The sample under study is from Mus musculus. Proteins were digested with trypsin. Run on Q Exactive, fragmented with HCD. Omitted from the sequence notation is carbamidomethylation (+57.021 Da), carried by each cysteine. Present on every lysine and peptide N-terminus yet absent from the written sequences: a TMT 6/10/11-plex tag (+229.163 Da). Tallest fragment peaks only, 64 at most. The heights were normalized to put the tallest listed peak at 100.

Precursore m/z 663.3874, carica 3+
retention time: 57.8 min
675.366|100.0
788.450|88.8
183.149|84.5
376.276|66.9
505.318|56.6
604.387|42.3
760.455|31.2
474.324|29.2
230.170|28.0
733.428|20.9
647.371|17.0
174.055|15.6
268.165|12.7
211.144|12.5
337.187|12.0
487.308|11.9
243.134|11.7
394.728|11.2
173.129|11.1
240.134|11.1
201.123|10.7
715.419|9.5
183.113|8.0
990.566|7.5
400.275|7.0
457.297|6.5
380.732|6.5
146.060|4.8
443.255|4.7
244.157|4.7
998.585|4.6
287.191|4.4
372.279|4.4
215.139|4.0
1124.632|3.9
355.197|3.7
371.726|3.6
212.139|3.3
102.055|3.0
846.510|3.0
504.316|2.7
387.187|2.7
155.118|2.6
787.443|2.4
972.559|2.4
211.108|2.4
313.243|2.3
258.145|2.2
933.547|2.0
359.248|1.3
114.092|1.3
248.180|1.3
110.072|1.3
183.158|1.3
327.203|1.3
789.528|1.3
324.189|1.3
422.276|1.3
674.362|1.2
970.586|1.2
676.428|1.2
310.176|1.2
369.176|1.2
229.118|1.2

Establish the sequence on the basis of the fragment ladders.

The precursor ion at m/z 663.3874 carries charge 3+, so its neutral mass is 1987.140 Da.

y series from the C-terminal end, starting value H2O + H+ (19.018):
y1 376.276: +357.258 = K(+229.16)
y2 505.318: +129.042 = E
y3 604.387: +99.069 = V
y4 733.428: +129.041 = E
y5 846.510: +113.082 = L/I
y6 933.547: +87.037 = S
y7 990.566: +57.019 = G
Whole peptide (MH+) minus the last y ion: 997.58 = an unresolved gap

b series, N-terminal residue first, counted from a proton (1.007):
b1 287.191: +286.184 = G with the terminal +229.16
b2 400.275: +113.084 = L/I
b3 457.297: +57.022 = G
b? 675.366: +218.069 = a gap that could be A + M(+15.99), or M + S
b? 788.450: +113.084 = L/I
b? 998.585: +210.135 = a gap that could be L/I + P

Together the steps give GLG{218.069}L{210.135}GSLEVEK, with each open stretch written as its mass. Any L could be I.

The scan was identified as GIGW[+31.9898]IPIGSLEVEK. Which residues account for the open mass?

218.069 = W[+31.9898] (calculated 218.069)
210.135 = PI (calculated 210.137)
Its calculated mass is 1987.140 Da, and the precursor gives 1987.140.

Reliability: probable
Peak labels:
mz,ion
675.366,b4+
788.450,b5+
183.149,internal-IP-CO
376.276,y1+
505.318,y2+
604.387,y3+
760.455,a5+
230.170,tag ion
733.428,y4+
647.371,a4+
268.165,internal-PIG
211.144,internal-IP
487.308,y2-H2O+
243.134,internal-LE
173.129,internal-SL-CO
240.134,internal-IGS-H2O
201.123,internal-SL
715.419,y4-H2O+
183.113,internal-SL-H2O
990.566,y7+
400.275,b2+
457.297,b3+
244.157,y2-H2O++
998.585,b7+
287.191,b1+
372.279,a2+
215.139,internal-LE-CO
1124.632,b9-H2O+
355.197,internal-PIGS
102.055,imm. E
846.510,y5+
387.187,internal-GSLE
972.559,y7-H2O+
211.108,internal-EV-H2O
258.145,internal-IGS
933.547,y6+
359.248,y1-NH3+
970.586,a7+
229.118,internal-EV